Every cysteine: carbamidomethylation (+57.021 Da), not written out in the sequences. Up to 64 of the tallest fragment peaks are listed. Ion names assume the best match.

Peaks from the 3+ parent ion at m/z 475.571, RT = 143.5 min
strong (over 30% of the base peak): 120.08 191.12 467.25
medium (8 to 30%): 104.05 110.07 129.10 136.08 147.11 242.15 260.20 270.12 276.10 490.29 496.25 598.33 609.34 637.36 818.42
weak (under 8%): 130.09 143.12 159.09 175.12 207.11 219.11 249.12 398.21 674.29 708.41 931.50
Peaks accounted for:
104.05,immonium M
110.07,immonium H
120.08,immonium F
129.10,y1-H2O
130.09,y1-NH3
136.08,immonium Y
147.11,y1
191.12,a2
219.11,b2
276.10,int. SGM
398.21,y4
598.33,y6
818.42,y8
931.50,y9
Interpretation: AFSGMLGYSLGGHK, high
PTMs: none
Formula: C64H97N17O18S
Bond coverage: 6 of 13
Protein match: Outer-membrane porin D (opdN, Q88GG0)
Residues: 287-300
Organism: Pseudomonas putida
Measured neutral mass: 1423.691 Da
Residues the ladder does not order: A1-F2, S3-M5, G7-Y8, S9-L10, G11-H13
Probably mixed in: GALVLFSSR [z=2] - y1 175.12, b3 242.15, y4 496.25, y5 609.34, y6 708.41

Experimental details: The sample analysed here came from Pseudomonas putida KT2440. Proteins were subjected to digestion with trypsin. For these measurements the instrument was LTQ Orbitrap XL.